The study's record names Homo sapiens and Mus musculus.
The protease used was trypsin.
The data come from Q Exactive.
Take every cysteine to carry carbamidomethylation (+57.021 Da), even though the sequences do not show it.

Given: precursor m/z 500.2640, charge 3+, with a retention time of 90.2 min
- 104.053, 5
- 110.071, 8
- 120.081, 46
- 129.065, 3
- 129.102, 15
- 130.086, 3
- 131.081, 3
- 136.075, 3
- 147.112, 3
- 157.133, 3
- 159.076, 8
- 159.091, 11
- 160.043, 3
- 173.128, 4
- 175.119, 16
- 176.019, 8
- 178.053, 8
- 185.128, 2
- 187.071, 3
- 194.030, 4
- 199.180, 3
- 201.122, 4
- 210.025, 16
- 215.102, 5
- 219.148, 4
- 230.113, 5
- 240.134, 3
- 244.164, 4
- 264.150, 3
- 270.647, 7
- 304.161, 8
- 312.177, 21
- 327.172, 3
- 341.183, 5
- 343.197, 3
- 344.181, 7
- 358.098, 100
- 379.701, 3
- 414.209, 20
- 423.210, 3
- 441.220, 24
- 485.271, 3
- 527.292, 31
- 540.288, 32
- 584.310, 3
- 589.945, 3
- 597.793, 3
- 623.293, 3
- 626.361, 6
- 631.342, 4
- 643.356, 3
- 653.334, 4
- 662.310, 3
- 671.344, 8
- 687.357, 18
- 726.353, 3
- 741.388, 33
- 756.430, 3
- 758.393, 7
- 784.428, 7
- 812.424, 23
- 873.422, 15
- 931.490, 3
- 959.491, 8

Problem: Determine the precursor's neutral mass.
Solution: 1497.770 Da, calculated as (m/z − 1.00728) × 3.

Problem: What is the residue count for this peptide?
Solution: The peptide has 12 residues.

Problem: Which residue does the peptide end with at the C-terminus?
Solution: R = arginine.

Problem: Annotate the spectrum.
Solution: 110.07 [immonium H], 120.08 [immonium F], 159.08 [internal DA-CO], 175.12 [y_1], 187.07 [internal DA], 215.10 [internal VD], 264.15 [b_4++], 270.65 [y_4++], 312.18 [y_2], 344.18 [y_5++], 379.70 [y_6++], 414.21 [b_3], 423.21 [y_3-H2O], 441.22 [y_3], 527.29 [b_4], 540.29 [y_4], 626.36 [b_5], 687.36 [y_5], 741.39 [b_6], 758.39 [y_6], 784.43 [a_7], 812.42 [b_7], 873.42 [y_7], 959.49 [b_8]

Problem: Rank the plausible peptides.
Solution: RQELVDAFVEHR
Confidence: 0.99

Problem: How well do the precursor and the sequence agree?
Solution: The mass error is +0.9 ppm, as the calculated m/z is 500.2636.

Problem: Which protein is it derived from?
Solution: Clustered mitochondria protein homolog (CLUH, O75153, Homo sapiens), residues 605 to 616; it is shared, with other genes numbering 1.

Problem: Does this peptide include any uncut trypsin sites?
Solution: 1, namely after R1.